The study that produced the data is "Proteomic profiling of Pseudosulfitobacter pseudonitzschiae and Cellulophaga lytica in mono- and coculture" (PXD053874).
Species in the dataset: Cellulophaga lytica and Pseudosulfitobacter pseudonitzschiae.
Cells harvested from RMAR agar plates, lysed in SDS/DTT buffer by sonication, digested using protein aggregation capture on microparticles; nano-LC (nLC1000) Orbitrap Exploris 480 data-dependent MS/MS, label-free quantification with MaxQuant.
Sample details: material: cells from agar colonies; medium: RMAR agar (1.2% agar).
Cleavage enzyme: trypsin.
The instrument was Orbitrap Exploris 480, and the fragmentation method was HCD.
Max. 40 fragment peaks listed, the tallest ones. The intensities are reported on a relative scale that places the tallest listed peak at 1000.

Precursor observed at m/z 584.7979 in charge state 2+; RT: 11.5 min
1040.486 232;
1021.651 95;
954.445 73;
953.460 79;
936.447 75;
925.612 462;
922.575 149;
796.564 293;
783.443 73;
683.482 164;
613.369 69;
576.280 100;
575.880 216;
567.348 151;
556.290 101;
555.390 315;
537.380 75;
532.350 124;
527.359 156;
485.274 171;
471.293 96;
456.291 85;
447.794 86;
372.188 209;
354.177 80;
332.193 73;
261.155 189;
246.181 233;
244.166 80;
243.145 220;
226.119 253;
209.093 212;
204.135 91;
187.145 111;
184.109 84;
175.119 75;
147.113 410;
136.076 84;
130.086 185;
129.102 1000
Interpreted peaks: 147.113 (y(1)), 261.155 (y(2)), 332.193 (y(3)), 953.460 (y(8)), 1040.486 (y(9)), 129.102 (y(1)-H2O), 130.086 (y(1)-NH3), 576.280 (prec-NH3²⁺), 136.076 (imm Y)
Call: KSEEYSLANK (confidence 0.99)
Modified residues: none
Calculated mass: 1167.5772 Da
Share of listed intensity explained: 33%
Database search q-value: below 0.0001
From protein: histidine kinase (Celly_2659, F0R9Y1)
Location: 320-329
Measured neutral mass: 1167.581 Da
Apparently also in the isolation window: NKELKPVIVK (2+, m/z 584.38): 243.145 (b(2)), 246.181 (y(2)), 372.188 (b(3)), 485.274 (b(4)), 555.390 (y(5)), 613.369 (b(5)), 683.482 (y(6)), 796.564 (y(7)), 922.575 (b(8)), 925.612 (y(8))